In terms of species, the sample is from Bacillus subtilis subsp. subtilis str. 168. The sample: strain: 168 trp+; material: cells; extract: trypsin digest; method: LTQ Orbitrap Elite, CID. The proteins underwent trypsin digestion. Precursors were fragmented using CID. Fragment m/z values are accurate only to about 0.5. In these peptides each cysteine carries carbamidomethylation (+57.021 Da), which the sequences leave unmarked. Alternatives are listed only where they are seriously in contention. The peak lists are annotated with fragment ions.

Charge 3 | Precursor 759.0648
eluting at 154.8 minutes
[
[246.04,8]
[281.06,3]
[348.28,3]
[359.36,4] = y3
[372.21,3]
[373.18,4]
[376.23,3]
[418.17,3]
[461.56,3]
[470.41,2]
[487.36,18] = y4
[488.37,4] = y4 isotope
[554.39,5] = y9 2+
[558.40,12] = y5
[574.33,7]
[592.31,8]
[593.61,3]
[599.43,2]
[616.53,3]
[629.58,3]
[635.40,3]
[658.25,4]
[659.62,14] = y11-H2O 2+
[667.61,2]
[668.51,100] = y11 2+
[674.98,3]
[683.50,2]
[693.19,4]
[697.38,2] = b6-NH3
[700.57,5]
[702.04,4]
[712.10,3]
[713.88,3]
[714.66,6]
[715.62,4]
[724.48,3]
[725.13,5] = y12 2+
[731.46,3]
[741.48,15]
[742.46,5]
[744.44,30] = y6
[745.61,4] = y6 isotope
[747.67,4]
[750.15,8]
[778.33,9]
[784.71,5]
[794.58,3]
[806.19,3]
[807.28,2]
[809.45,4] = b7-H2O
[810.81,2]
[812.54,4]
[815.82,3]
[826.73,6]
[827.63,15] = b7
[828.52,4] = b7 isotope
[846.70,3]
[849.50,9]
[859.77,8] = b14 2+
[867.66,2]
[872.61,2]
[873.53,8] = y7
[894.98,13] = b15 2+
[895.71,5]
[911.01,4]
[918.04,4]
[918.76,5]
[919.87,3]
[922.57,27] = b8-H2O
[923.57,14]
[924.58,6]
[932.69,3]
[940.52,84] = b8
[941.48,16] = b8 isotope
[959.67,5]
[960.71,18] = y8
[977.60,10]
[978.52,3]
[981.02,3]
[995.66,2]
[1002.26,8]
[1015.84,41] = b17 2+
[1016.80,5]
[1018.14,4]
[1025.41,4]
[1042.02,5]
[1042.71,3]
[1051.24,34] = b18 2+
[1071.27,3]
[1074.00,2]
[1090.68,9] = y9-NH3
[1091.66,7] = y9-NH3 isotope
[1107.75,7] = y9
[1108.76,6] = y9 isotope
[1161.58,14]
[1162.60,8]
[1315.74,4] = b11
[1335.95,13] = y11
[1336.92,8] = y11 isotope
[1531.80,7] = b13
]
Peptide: QLTIEELIPMFSEWAQLAR
P(correct): 0.99
Alternative assignments: n/a
Molecular formula: C104H163N25O30S | Matched intensity: 63% | Backbone bonds with an ion: 11 of 18 | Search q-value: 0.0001 | Species: Bacillus subtilis